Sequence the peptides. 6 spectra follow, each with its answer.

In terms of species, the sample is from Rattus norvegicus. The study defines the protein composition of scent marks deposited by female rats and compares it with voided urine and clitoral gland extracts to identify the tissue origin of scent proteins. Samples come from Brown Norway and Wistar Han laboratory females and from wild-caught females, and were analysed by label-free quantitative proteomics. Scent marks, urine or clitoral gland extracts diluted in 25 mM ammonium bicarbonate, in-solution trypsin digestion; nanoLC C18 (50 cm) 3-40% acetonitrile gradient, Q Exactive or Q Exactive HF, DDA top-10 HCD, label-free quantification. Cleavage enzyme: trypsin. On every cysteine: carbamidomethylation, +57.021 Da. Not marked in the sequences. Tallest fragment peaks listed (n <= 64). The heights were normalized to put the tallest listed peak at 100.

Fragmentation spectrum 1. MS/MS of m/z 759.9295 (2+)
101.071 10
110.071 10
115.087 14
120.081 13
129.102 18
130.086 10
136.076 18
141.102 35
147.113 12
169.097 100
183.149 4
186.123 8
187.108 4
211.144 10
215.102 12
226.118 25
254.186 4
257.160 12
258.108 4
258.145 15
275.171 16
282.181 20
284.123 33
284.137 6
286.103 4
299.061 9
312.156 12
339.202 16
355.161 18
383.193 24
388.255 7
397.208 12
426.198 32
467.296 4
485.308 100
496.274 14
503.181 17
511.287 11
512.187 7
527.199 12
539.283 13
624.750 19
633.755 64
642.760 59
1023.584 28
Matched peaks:
147.113 → y1
275.171 → y2
388.255 → y3
485.308 → y4
1023.584 → y9
215.102 → b2
312.156 → b3
383.193 → b4
496.274 → b5
129.102 → y1-H2O
130.086 → y1-NH3
257.160 → y2-H2O
258.145 → y2-NH3
467.296 → y4-H2O
187.108 → a2
282.181 → PAL internal
284.123 → DPA internal
339.202 → LPQ internal
355.161 → PQE internal
397.208 → DPAL internal
426.198 → PQEA internal
539.283 → PQEAI internal
101.071 → immonium Q
Possible identities:
#1 VDPALPQEAIPLQK (very high, 99%)
Bond coverage: 8 of 13; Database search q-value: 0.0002; Taxon: Rattus norvegicus; Measured neutral mass: 1517.844 Da

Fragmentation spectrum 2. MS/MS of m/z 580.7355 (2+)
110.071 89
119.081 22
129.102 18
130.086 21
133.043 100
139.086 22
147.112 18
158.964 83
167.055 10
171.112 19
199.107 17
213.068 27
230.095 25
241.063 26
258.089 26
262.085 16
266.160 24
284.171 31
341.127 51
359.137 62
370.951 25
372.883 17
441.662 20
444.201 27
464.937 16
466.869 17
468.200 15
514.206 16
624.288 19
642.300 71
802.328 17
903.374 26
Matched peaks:
147.112 → y1
284.171 → y2
444.201 → y3
642.300 → y5
802.328 → y6
903.374 → y7
258.089 → b2
359.137 → b3
129.102 → y1-H2O
130.086 → y1-NH3
266.160 → y2-H2O
624.288 → y5-H2O
341.127 → b3-H2O
133.043 → a1
230.095 → a2
171.112 → PT-CO internal
199.107 → PT internal
262.085 → TC internal
110.071 → immonium H
Possible identities:
#1 CPTCPTCHK (very high, 99%)
Bond coverage: 6 of 8; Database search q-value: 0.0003; Measured neutral mass: 1159.456 Da

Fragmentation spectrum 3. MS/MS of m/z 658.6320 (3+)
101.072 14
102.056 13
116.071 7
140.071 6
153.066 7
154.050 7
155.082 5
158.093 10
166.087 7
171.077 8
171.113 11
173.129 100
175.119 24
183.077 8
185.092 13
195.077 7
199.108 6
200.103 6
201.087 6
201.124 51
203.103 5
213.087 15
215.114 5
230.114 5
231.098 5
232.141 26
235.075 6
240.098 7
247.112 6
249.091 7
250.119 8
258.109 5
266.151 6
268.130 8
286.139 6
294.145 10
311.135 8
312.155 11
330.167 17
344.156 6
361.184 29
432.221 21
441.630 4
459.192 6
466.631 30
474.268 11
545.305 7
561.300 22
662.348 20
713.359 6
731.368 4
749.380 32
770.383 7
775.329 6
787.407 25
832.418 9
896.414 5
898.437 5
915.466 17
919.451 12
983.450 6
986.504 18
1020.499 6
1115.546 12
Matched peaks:
175.119 → y1
361.184 → y3
474.268 → y4
561.300 → y5
662.348 → y6
749.380 → y7
896.414 → y8
983.450 → y9
231.098 → b2
330.167 → b3
158.093 → y1-NH3
344.156 → y3-NH3
731.368 → y7-H2O
832.418 → y8-CH4SO
919.451 → y9-CH4SO
1020.499 → y10-CH4SO
213.087 → b2-H2O
312.155 → b3-H2O
459.192 → b4-H2O
775.329 → b7-H2O
102.056 → a1
203.103 → a2
268.130 → SPT-H2O internal
286.139 → SPT internal
101.072 → immonium Q
Possible identities:
#1 ETVM(+15.99)TQSPTSM(+15.99)STSIGER (very high, 99%)
Bond coverage: 10 of 17; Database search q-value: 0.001; Measured neutral mass: 1972.874 Da

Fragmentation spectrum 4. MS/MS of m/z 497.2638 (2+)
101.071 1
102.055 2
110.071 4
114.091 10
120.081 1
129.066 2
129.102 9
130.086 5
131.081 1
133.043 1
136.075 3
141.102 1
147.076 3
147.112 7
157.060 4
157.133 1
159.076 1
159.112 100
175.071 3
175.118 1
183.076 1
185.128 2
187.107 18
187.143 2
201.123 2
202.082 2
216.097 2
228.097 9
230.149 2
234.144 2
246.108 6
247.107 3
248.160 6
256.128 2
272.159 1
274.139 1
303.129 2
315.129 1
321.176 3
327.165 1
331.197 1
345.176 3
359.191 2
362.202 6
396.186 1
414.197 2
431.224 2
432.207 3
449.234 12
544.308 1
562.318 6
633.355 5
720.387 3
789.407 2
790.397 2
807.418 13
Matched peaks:
147.112 → y1
248.160 → y2
362.202 → y3
449.234 → y4
562.318 → y5
633.355 → y6
720.387 → y7
807.418 → y8
187.107 → b2
274.139 → b3
432.207 → b5
129.102 → y1-H2O
130.086 → y1-NH3
230.149 → y2-H2O
345.176 → y3-NH3
431.224 → y4-H2O
544.308 → y5-H2O
789.407 → y8-H2O
790.397 → y8-NH3
256.128 → b3-H2O
414.197 → b5-H2O
159.112 → a2
131.081 → SA-CO internal
147.076 → SS-CO internal
157.060 → SS-H2O internal
157.133 → AL-CO internal
159.076 → SA internal
175.071 → SS internal
185.128 → AL internal
201.123 → LS internal
202.082 → SN internal
216.097 → NT internal
228.097 → SSA-H2O internal
246.108 → SSA internal
272.159 → SAL internal
303.129 → SNT internal
359.191 → SSAL internal
Possible identities:
#1 SVSSALSNTK (very high, 99%)
Bond coverage: 8 of 9; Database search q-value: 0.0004; Measured neutral mass: 992.513 Da

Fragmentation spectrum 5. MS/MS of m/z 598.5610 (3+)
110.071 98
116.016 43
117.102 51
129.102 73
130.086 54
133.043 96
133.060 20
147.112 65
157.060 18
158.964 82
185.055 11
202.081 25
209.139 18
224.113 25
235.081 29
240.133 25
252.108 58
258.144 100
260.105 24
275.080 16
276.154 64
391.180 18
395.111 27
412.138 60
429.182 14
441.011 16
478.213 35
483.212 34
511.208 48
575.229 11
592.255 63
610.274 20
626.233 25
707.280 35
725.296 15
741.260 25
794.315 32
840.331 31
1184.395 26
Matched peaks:
147.112 → y1
276.154 → y2
391.180 → y3
478.213 → y4
592.255 → y5
707.280 → y6
794.315 → y7
1184.395 → y10
260.105 → b2
511.208 → b4
610.274 → b5
725.296 → b6
840.331 → b7
129.102 → y1-H2O
130.086 → y1-NH3
258.144 → y2-H2O
575.229 → y5-NH3
483.212 → a4
202.081 → NS internal
224.113 → NH-CO internal
252.108 → NH internal
275.080 → CN internal
412.138 → CNH internal
110.071 → immonium H
133.043 → immonium C(cam)
Possible identities:
#1 VCNHVDDCSDNSDEK (very high, 99%)
Bond coverage: 12 of 14; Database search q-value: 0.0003; Measured neutral mass: 1792.661 Da

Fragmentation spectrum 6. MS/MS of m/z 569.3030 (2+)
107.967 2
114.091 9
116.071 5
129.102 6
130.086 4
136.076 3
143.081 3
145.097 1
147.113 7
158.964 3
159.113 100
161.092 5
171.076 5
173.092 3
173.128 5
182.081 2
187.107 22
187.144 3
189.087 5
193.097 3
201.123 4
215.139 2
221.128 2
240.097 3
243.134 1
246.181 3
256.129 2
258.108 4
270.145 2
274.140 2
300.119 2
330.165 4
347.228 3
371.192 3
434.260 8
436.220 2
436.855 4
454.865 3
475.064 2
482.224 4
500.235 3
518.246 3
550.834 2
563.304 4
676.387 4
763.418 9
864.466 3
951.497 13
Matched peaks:
147.113 → y1
246.181 → y2
347.228 → y3
434.260 → y4
563.304 → y5
676.387 → y6
763.418 → y7
864.466 → y8
951.497 → y9
187.107 → b2
274.140 → b3
129.102 → y1-H2O
130.086 → y1-NH3
256.129 → b3-H2O
159.113 → a2
161.092 → ST-CO internal
171.076 → ST-H2O internal
173.128 → SL-CO internal
189.087 → ST internal
201.123 → SL internal
215.139 → LE-CO internal
243.134 → LE internal
330.165 → SLE internal
Possible identities:
#1 SVSTSLESTVK (very high, 99%)
Bond coverage: 9 of 10; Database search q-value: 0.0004; Measured neutral mass: 1136.591 Da